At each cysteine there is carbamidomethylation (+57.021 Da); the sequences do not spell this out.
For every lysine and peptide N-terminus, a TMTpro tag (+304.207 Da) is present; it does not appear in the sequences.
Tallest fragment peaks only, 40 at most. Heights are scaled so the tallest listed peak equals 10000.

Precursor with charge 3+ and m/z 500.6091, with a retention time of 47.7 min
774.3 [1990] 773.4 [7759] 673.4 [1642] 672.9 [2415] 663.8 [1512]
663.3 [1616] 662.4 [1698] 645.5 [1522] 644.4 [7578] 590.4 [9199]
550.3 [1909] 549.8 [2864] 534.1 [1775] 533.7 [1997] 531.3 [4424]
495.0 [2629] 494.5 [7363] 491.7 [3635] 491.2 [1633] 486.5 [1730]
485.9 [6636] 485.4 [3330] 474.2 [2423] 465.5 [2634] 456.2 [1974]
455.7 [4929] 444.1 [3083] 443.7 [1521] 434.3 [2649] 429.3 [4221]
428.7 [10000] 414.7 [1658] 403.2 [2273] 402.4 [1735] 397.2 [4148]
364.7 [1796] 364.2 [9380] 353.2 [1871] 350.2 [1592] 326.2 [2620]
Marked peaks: 402.4 = y3 | 531.3 = y4 | 644.4 = y5 | 773.4 = y6 | 455.7 = y7^2 | 534.1 = y9^2 | 434.3 = b1 | 590.4 = b3 | 364.2 = b4^2 | 428.7 = b5^2 | 485.4 = b6^2 | 549.8 = b7^2 | 663.8 = b9^2 | 494.5 = p-H2O^3 | 645.5 = y5+i | 774.3 = y6+i
Candidate sequences:
- EGVHEIEINR (99%)
PTMs: only the fixed ones; Formula: C58[13C]7H107N17[15N]2O21; Intensity explained: 57%; From protein: YigZ family protein (KY5_0437c, A0A291Q1S8); Species: Streptomyces formicae; Observed mass: 1498.805 Da

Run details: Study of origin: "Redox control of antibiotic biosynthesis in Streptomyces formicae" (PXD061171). Taxonomy: Streptomyces formicae. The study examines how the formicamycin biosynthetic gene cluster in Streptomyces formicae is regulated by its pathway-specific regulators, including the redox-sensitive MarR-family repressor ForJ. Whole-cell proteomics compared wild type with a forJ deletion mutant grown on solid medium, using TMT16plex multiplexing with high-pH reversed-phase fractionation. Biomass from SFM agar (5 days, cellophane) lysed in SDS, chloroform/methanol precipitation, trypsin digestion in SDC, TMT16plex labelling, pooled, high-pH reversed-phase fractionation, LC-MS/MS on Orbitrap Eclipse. Sample details: material: whole-cell biomass; medium: SFM agar; time: 5 days growth. The proteins underwent trypsin digestion. Instrument: Orbitrap Eclipse, CID. Low-resolution MS/MS; allow 0.5 m/z on fragment masses.